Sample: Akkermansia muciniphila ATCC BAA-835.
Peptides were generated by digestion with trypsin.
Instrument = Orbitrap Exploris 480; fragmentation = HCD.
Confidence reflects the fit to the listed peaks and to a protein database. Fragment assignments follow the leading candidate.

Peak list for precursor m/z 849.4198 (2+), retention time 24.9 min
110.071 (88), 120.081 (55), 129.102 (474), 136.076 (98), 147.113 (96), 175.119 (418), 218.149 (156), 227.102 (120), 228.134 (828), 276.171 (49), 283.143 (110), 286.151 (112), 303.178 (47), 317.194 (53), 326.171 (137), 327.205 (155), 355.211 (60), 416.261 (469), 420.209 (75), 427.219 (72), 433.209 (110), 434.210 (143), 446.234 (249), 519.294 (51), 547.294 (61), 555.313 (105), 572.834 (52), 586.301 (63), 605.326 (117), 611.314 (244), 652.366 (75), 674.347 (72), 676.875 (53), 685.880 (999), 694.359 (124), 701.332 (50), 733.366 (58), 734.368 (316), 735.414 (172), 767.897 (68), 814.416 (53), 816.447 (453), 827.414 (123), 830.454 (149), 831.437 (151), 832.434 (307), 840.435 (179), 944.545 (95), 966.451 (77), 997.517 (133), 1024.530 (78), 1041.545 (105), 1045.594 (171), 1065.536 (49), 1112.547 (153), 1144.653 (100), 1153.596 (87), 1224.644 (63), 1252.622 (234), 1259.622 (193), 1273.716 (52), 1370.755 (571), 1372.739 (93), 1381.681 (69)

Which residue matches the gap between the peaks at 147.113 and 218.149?
Here the gap is 71.036, a match for alanine (A) with its residue mass of 71.037.

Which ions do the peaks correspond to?
110.071	immonium H
120.081	immonium F
129.102	y1-H2O
136.076	immonium Y
147.113	y1
218.149	y2
283.143	a2
355.211	y3
427.219	b7-H2O^2+
586.301	b4
694.359	y12^2+
701.332	b5
767.897	y13^2+
827.414	y7
997.517	y9
1112.547	y10
1259.622	y11

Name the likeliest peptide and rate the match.
1. YFKFDGISTHFHAK [90%]
Likely interfering peptide: INVPEVTKPLSVSDAK (2+, m/z 848.98): b2 228.134, b3 327.205, y4 420.209, b6 652.366, y8 816.447, y9 944.545, y10 1045.594, y11 1144.653, y13 1370.755